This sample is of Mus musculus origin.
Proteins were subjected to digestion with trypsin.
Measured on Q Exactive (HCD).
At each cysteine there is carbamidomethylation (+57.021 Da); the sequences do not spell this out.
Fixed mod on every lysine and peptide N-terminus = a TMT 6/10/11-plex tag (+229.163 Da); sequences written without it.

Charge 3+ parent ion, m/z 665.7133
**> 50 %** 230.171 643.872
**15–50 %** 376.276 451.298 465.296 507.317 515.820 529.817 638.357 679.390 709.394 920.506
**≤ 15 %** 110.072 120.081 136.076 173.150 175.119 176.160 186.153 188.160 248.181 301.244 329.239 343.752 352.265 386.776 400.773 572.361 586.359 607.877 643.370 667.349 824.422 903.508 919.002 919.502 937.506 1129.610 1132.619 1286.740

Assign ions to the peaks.
ion	m/z
cleaved tag	230.171
a1	301.244
b1	329.239
b2(2+)	343.752
y1	376.276
b3(2+)	400.773
b4(2+)	465.296
y2	507.317
b5(2+)	529.817
b6(2+)	586.359
y3	638.357
b7(2+)	643.872
b8(2+)	679.390
y4	709.394
y5	824.422
y6-H2O	919.502
y6	937.506
b7	1286.740

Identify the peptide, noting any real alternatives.
VKNEELDAMMK 0.99

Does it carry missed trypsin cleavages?
1 found, after K2.

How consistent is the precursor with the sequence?
Expected m/z 665.7122; deviation +1.6 ppm.